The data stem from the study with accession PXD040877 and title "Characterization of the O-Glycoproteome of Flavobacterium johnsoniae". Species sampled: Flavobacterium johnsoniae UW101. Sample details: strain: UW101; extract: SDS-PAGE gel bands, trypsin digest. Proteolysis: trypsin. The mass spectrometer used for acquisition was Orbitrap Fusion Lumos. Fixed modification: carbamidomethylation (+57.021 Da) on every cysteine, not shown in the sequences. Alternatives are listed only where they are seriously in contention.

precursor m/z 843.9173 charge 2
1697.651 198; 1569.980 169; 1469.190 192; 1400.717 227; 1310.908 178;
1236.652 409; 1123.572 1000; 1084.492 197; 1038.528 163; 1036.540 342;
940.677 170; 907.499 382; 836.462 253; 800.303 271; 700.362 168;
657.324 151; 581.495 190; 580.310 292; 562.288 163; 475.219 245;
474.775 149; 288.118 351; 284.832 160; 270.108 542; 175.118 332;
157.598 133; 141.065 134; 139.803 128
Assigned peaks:
- y1 +R, 175.118
- y4 +YIE, 580.310
- y6 +QK, 836.462
- y7 +A, 907.499
- y8 +E, 1036.540
- y9 +S, 1123.572
- y9 2+, 562.288
- y10 +L, 1236.652
- y11 2+ +Y, 700.362
- b3 +ASE, 288.118
- b2-H2O, 141.065
- b3-H2O, 270.108
Putative IDs:
1. ASEYLSEAQKYIER, almost certain, 99%
PTMs: none; Error: -3.6 ppm; Bond coverage: 8 of 13